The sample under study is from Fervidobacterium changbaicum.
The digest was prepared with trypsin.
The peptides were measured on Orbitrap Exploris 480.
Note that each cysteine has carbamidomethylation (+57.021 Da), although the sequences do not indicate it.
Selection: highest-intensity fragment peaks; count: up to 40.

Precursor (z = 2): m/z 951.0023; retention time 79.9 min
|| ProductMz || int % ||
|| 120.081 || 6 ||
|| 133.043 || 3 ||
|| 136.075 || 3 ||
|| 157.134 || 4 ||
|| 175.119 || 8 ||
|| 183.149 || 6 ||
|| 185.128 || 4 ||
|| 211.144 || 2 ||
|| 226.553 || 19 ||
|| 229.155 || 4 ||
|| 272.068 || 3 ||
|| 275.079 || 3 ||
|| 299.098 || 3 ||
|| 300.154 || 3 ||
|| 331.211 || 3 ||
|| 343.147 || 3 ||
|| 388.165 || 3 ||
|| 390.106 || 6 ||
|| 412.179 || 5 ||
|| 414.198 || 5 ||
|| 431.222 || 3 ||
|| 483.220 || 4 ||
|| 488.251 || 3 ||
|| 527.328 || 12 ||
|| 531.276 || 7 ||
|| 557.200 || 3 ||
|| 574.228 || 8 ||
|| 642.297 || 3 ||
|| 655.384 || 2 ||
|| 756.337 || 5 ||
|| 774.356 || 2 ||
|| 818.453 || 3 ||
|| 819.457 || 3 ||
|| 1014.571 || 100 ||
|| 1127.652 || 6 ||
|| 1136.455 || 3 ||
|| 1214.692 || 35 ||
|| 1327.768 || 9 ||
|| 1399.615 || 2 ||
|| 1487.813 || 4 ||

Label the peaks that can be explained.
Imm-C(cam) 133.043; Imm-Y 136.075; a2 157.134; y1 175.119; IP-CO internal 183.149; b2 185.128; IP internal 211.144; NC internal 275.079; b3 300.154; y3 331.211; NCI internal 388.165; DNC internal 390.106; b4 414.198; PVYQ internal 488.251; y5 527.328; b5-NH3 557.200; b5 574.228; y6 655.384; b7-H2O 756.337; y7 818.453; y9 1014.571; y10 1127.652; y11 1214.692; y12 1327.768; y13 1487.813

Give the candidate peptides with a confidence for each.
AIDNCISIPVYQPVGVR
Match probability: 99%

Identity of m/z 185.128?
Assignment for m/z 185.128: b2, i.e. the first 2 residues (AI), charge 1+.